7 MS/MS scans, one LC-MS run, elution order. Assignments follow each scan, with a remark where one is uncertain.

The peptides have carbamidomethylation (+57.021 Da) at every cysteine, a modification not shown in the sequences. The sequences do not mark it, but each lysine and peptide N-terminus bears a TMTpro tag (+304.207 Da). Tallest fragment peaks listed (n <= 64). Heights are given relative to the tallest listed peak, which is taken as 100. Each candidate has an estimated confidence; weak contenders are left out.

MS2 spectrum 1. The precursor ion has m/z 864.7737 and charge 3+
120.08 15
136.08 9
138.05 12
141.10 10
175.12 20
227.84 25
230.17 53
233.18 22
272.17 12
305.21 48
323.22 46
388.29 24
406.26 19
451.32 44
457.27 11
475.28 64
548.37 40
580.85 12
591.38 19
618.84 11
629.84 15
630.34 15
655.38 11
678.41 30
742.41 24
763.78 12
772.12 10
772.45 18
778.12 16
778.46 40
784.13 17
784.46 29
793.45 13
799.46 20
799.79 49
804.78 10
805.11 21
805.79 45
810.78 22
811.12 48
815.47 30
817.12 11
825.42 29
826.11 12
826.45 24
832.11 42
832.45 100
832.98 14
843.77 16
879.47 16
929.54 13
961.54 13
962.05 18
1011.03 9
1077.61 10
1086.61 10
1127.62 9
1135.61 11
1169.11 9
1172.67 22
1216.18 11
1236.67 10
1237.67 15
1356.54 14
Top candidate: TS[+79.9663]PSKS[+79.9663]PFLHSGM[+15.9949]K
Confidence in the match: 65%
Close rivals: TS[+79.9663]PS[+79.9663]KSPFLHSGM[+15.9949]K (30%)
The site of the modification is ambiguous.
Protein's organism: Homo sapiens
Precursor neutral mass: 2591.299 Da
Fragment annotation, taking the likeliest candidate:
- 451.32: y1
- 655.38: y3
- 742.41: y4
- 879.47: y5
- 1236.67: y8
- 618.84: y8²⁺
- 406.26: b1
- 591.38: y3-CH4SO
- 678.41: y4-CH4SO
- 815.47: y5-CH4SO
- 1172.67: y8-CH4SO
- 961.54: y12-H3PO4²⁺
- 475.28: b2-H3PO4
- 629.84: b6-H3PO4²⁺
- 832.11: precursor-H3PO4³⁺
- 120.08: imm. F
- 305.21: intact tag
- 630.34: b6-H3PO4²⁺ M+1
- 832.45: precursor-H3PO4³⁺ M+1
- 962.05: y12-H3PO4²⁺ M+1

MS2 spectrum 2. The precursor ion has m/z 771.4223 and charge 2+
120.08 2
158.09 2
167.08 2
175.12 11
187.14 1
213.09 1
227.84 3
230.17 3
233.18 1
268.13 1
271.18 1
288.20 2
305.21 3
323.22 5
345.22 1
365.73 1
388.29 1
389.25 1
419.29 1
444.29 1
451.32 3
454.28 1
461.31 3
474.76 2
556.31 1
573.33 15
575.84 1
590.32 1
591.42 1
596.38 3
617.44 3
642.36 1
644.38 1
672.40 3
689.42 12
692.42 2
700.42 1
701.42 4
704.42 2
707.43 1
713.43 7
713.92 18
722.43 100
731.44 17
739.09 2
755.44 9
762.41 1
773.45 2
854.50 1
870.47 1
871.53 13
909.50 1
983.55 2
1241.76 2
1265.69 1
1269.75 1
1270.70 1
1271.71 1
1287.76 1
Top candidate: RIDIS[+79.9663]PSTLR
Confidence in the match: 99%
Close rivals: none
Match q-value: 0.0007
Protein's organism: Homo sapiens
Precursor neutral mass: 1540.830 Da
Fragment annotation:
- 175.12: y1
- 288.20: y2
- 389.25: y3
- 573.33: y5
- 461.31: b1
- 689.42: b3
- 158.09: y1-NH3
- 271.18: y2-NH3
- 556.31: y5-NH3
- 642.36: y6-H3PO4
- 755.44: y7-H3PO4
- 870.47: y8-H3PO4
- 983.55: y9-H3PO4
- 672.40: b3-NH3
- 871.53: b5-H3PO4
- 1269.75: b9-H3PO4
- 722.43: precursor-H3PO4²⁺
- 762.41: precursor-H2O²⁺
- 305.21: intact tag

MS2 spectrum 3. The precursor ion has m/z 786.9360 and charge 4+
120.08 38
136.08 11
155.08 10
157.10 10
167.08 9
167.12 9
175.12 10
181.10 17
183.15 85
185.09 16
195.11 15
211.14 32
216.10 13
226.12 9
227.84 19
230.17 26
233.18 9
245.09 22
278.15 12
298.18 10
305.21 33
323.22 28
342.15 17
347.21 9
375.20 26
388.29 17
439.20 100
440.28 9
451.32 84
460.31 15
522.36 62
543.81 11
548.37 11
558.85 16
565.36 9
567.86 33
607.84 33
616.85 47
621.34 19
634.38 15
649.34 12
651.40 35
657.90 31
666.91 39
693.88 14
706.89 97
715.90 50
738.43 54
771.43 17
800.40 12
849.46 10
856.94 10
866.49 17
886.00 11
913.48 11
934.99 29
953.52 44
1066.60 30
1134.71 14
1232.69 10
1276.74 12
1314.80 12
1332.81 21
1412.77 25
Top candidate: KS[+79.9663]LSQPTPPPM[+15.9949]PILSQSEAK
Confidence in the match: 85%
Close rivals: KSLS[+79.9663]QPTPPPM[+15.9949]PILSQSEAK (10%)
The site of the modification is ambiguous.
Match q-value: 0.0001
Protein's organism: Homo sapiens
Precursor neutral mass: 3143.715 Da
Fragment annotation, taking the likeliest candidate:
- 451.32: y1
- 522.36: y2
- 651.40: y3
- 738.43: y4
- 866.49: y5
- 953.52: y6
- 1066.60: y7
- 1276.74: y9
- 1232.69: b5
- 616.85: b5²⁺
- 715.90: b7²⁺
- 934.99: b11²⁺
- 849.46: y5-NH3
- 460.31: b3-H3PO4²⁺
- 543.81: b4-H2O²⁺
- 1134.71: b5-H3PO4
- 567.86: b5-H3PO4²⁺
- 607.84: b5-H2O²⁺
- 1332.81: b7-H3PO4
- 1412.77: b7-H2O
- 666.91: b7-H3PO4²⁺
- 706.89: b7-H2O²⁺
- 886.00: b11-H3PO4²⁺
- 167.12: PP-CO internal
- 183.15: PI-CO internal
- 195.11: PP internal
- 211.14: PI internal
- 216.10: SQ internal
- 226.12: QP internal
- 245.09: PM[+15.9949] internal
- 342.15: PPM[+15.9949] internal
- 439.20: PPPM[+15.9949] internal
- 649.34: PPPM[+15.9949]PI internal
- 305.21: intact tag

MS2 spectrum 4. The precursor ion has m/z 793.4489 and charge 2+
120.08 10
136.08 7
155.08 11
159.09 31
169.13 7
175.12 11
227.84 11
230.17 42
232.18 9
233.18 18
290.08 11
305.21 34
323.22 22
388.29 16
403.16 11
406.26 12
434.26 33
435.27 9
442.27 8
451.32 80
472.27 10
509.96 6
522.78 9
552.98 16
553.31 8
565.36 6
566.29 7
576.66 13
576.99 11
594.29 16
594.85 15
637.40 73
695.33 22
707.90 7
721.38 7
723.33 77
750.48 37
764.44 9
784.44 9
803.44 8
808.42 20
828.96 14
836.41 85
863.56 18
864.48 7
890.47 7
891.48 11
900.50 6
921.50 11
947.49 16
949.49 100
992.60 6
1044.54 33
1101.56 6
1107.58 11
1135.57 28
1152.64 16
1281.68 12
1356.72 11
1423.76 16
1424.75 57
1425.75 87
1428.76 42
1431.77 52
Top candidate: ECELLWK
Confidence in the match: 99%
Close rivals: none
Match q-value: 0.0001
Protein's organism: Homo sapiens
Precursor neutral mass: 1584.883 Da
Fragment annotation:
- 451.32: y1
- 637.40: y2
- 750.48: y3
- 863.56: y4
- 992.60: y5
- 1152.64: y6
- 434.26: b1
- 594.29: b2
- 723.33: b3
- 836.41: b4
- 949.49: b5
- 1135.57: b6
- 406.26: a1
- 566.29: a2
- 695.33: a3
- 808.42: a4
- 921.50: a5
- 1107.58: a6
- 784.44: precursor-H2O²⁺
- 290.08: CE internal
- 403.16: CEL internal
- 159.09: imm. W
- 305.21: intact tag

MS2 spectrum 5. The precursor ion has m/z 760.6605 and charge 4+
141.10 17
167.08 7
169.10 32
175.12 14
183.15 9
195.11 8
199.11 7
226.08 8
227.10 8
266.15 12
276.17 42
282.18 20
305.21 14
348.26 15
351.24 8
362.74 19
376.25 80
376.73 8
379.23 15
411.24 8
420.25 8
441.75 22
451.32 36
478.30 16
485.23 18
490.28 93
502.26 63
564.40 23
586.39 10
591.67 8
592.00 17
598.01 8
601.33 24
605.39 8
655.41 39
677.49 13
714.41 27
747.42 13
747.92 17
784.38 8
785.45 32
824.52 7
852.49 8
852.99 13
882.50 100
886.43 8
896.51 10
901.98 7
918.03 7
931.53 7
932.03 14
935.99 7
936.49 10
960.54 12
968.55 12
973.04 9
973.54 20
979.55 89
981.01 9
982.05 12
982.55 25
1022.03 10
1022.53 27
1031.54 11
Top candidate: APLS[+79.9663]PSLNSRPSPISATPPALVPETR
Confidence in the match: 98%
Close rivals: none
Protein's organism: Homo sapiens
Precursor neutral mass: 3038.613 Da
Fragment annotation:
- 175.12: y1
- 276.17: y2
- 502.26: y4
- 601.33: y5
- 714.41: y6
- 785.45: y7
- 882.50: y8
- 441.75: y8²⁺
- 979.55: y9
- 490.28: y9²⁺
- 376.25: b1
- 586.39: b3
- 485.23: y4-NH3
- 655.41: b4-H3PO4
- 747.42: b12-H3PO4²⁺
- 852.49: b14-H3PO4²⁺
- 935.99: b15-H2O²⁺
- 936.49: b15-NH3²⁺
- 931.53: b16-H3PO4²⁺
- 982.05: b17-H3PO4²⁺
- 1022.03: b17-H2O²⁺
- 1022.53: b17-NH3²⁺
- 348.26: a1
- 141.10: PA-CO internal
- 169.10: PA internal
- 195.11: PP internal
- 199.11: TP internal
- 227.10: PE internal
- 266.15: PPA internal
- 282.18: PAL internal
- 379.23: PPAL internal
- 478.30: PPALV internal
- 305.21: intact tag
- 747.92: b12-H3PO4²⁺ M+1
- 852.99: b14-H3PO4²⁺ M+1
- 932.03: b16-H3PO4²⁺ M+1
- 982.55: b17-H3PO4²⁺ M+1

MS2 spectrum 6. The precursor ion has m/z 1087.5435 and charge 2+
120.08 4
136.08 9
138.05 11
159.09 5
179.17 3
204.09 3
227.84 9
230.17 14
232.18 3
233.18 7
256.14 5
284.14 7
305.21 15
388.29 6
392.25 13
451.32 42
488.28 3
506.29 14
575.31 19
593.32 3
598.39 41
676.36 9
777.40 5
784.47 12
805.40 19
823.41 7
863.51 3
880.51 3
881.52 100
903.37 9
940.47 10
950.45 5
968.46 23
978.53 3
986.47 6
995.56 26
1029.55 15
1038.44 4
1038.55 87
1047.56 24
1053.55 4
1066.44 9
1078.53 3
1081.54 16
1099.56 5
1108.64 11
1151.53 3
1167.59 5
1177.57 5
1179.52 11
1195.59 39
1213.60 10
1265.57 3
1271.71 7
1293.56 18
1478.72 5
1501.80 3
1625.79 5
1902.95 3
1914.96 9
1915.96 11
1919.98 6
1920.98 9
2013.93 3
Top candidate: SNS[+79.9663]TEYLNPWFK
Confidence in the match: 75%
Close rivals: SNST[+79.9663]EYLNPWFK (25%)
The site of the modification is ambiguous.
Protein's organism: Homo sapiens
Precursor neutral mass: 2173.072 Da
Fragment annotation, taking the likeliest candidate:
- 451.32: y1
- 598.39: y2
- 784.47: y3
- 881.52: y4
- 995.56: y5
- 1108.64: y6
- 1271.71: y7
- 1501.80: y9
- 392.25: b1
- 506.29: b2
- 903.37: b5
- 1066.44: b6
- 1179.52: b7
- 1293.56: b8
- 863.51: y4-H2O
- 978.53: y5-NH3
- 488.28: b2-H2O
- 575.31: b3-H3PO4
- 676.36: b4-H3PO4
- 805.40: b5-H3PO4
- 968.46: b6-H3PO4
- 1081.54: b7-H3PO4
- 1195.59: b8-H3PO4
- 1478.72: b10-H3PO4
- 1625.79: b11-H3PO4
- 1038.44: a6
- 1151.53: a7
- 1265.57: a8
- 1038.55: precursor-H3PO4²⁺
- 1078.53: precursor-H2O²⁺
- 256.14: PW-CO internal
- 284.14: PW internal
- 120.08: imm. F
- 136.08: imm. Y
- 159.09: imm. W
- 305.21: intact tag

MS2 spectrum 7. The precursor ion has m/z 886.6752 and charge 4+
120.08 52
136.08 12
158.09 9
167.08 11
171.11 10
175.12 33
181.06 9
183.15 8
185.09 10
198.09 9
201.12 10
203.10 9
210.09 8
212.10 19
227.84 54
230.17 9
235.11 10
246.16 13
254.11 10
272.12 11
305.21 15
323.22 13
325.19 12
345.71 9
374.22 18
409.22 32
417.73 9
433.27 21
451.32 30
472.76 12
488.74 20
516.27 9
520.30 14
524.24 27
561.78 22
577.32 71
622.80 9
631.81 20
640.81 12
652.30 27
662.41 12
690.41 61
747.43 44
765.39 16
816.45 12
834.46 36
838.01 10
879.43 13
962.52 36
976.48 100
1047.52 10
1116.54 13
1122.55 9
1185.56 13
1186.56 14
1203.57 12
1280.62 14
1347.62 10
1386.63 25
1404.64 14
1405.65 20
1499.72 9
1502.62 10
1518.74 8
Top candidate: QSGLGSQCTGLFSTTVLGGSSS[+79.9663]APNLQDYAR
Confidence in the match: 90%
Close rivals: QSGLGSQCTGLFSTTVLGGSS[+79.9663]SAPNLQDYAR (5%)
The site of the modification is ambiguous.
Protein's organism: Homo sapiens
Precursor neutral mass: 3542.672 Da
Fragment annotation, taking the likeliest candidate:
- 175.12: y1
- 246.16: y2
- 409.22: y3
- 524.24: y4
- 652.30: y5
- 765.39: y6
- 879.43: y7
- 976.48: y8
- 488.74: y8²⁺
- 1047.52: y9
- 1502.62: y14
- 433.27: b1
- 520.30: b2
- 577.32: b3
- 690.41: b4
- 747.43: b5
- 834.46: b6
- 962.52: b7
- 1122.55: b8
- 1280.62: b10
- 158.09: y1-NH3
- 254.11: y4-NH3²⁺
- 1116.54: y10-H3PO4
- 1203.57: y11-H3PO4
- 1347.62: y13-H3PO4
- 1404.64: y14-H3PO4
- 816.45: b6-H2O
- 662.41: a4
- 171.11: GL internal
- 185.09: TT-H2O internal
- 201.12: TV internal
- 203.10: TT internal
- 212.10: PN internal
- 235.11: FS internal
- 325.19: PNL internal
- 120.08: imm. F
- 136.08: imm. Y
- 305.21: intact tag
- 1405.65: y14-H3PO4 M+1

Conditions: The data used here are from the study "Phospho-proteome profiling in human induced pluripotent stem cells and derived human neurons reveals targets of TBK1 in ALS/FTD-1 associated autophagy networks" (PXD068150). Sample origin: Homo sapiens. Recorded for this sample: method: TMTpro 18-plex, Orbitrap HCD MS2. Digestion was done with trypsin. Tandem mass spectra were obtained by HCD.